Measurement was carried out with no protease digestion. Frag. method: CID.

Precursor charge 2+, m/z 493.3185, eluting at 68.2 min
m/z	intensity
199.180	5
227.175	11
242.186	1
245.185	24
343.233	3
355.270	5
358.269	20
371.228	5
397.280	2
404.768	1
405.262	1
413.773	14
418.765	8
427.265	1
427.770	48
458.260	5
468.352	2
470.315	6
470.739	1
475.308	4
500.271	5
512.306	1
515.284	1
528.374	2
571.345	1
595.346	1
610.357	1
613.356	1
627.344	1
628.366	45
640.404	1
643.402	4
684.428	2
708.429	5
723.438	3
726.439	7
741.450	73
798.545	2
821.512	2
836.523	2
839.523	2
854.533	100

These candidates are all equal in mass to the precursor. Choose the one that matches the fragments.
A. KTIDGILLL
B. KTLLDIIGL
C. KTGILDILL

Selected: A, KTIDGILLL.

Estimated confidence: 0.98
Peak annotations:
mz,ion
245.185,y2
358.269,y3
528.374,y5
643.402,y6
343.233,b3
458.260,b4
515.284,b5
628.366,b6
741.450,b7
371.228,b7^2
854.533,b8
427.770,b8^2
227.175,y2-H2O
839.523,y8-H2O
610.357,b6-H2O
723.438,b7-H2O
836.523,b8-H2O
418.765,b8-H2O^2
397.280,internal GILL